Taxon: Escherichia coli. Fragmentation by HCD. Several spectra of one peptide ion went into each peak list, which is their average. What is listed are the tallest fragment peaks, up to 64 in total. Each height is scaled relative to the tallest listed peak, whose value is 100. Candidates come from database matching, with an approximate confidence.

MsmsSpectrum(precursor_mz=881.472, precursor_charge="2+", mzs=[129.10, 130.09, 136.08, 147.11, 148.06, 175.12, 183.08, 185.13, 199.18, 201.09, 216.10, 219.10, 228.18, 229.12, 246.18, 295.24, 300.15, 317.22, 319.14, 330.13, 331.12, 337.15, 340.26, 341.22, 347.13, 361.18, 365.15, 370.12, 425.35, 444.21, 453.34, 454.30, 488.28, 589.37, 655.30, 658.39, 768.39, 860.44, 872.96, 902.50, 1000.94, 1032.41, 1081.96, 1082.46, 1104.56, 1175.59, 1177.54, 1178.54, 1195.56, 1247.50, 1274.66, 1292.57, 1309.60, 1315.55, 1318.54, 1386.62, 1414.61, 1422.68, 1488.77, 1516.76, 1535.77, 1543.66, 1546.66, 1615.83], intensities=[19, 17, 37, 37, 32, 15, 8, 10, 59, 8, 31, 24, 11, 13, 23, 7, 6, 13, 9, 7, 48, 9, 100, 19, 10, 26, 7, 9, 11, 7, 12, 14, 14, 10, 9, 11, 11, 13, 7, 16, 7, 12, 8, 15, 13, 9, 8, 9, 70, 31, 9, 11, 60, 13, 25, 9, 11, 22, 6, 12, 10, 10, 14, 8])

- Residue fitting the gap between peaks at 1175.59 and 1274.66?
  The gap comes to 99.07. The residue that fits is valine (V), residue mass 99.07.

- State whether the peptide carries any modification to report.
  Yes, namely a sodium ion in place of a proton on D8.

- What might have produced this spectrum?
  ILLINPTDSDAVGNAVK, carrying a sodium ion in place of a proton (+21.982 Da) at an undetermined site
Assignment confidence: 0.99

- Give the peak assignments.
  - y1, 147.11
- y2, 246.18
- y3, 317.22
- y5, 488.28
- y7, 658.39
- y9, 860.44
- y12, 1195.56
- y13, 1309.60
- y13^2+, 655.30
- y14, 1422.68
- y15, 1535.77
- y15^2+, 768.39
- b3, 340.26
- b4, 453.34
- b8, 902.50
- b10, 1104.56
- b11, 1175.59
- b12, 1274.66
- b15, 1516.76
- b16, 1615.83
- y1-H2O, 129.10
- y1-NH3, 130.09
- y12-H2O, 1177.54
- y12-NH3, 1178.54
- y13-NH3, 1292.57
- a2, 199.18
- a4, 425.35
- a15, 1488.77
- prec-NH3^2+, 872.96
- internal-LIN, 341.22
- internal-LLIN, 454.30